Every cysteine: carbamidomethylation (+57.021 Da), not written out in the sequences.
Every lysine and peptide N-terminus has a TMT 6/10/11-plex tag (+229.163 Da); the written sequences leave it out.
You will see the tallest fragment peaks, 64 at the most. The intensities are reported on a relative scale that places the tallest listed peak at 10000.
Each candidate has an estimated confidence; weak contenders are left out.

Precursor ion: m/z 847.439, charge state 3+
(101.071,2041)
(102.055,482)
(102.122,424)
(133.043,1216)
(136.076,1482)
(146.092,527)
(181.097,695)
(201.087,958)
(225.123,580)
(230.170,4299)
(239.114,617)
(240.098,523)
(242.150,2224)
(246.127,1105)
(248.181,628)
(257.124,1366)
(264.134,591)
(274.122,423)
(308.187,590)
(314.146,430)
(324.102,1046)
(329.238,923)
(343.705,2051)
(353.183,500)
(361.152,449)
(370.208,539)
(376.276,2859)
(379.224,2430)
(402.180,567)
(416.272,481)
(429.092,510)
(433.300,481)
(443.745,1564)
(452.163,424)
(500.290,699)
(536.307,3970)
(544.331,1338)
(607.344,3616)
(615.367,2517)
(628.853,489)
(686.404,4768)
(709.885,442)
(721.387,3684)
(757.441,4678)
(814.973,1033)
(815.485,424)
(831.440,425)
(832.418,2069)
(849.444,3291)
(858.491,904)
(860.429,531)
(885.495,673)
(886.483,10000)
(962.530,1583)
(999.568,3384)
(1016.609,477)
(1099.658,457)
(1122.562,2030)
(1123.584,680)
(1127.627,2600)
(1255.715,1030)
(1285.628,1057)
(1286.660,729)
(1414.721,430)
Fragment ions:
886.483: b_7
686.404: b_5
757.441: b_6
230.170: intact tag
536.307: y_2
721.387: y_4
607.344: y_3
999.568: b_8
849.444: y_5
376.276: y_1
1127.627: b_9
615.367: b_4
242.150: int. LQ
832.418: y_5-NH3
101.071: immonium Q
1122.562: y_7
962.530: y_6
136.076: immonium Y
257.124: int. QQ
544.331: b_3
133.043: immonium C(cam)
246.127: int. CI-CO
1285.628: y_8
324.102: int. YC
201.087: int. AE
329.238: b_1
858.491: a_7
402.180: int. CIQ
370.208: int. LQQ
102.055: immonium E
416.272: b_2
314.146: int. QNA
452.163: int. QYC
274.122: int. CI
Possible identities:
1) VSQAAAELQQYCIQNACK, 0.99
Formula: C102[13C]8H180N28[15N]2O34S2; Matched intensity: 77%; Backbone bonds with an ion: 17 of 17; Residues the ladder does not order: none

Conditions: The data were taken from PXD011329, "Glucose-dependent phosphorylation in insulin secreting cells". Taxon: Rattus norvegicus. The sample: strain: INS-1E; material: cell lysate; medium: Krebs-Ringer bicarbonate HEPES buffer; multiplexed conditions: high glucose 16.7 mM and low glucose 2.5 mM at 5, 30 and 60 min. The digestion used trypsin. Acquired on LTQ Orbitrap Elite.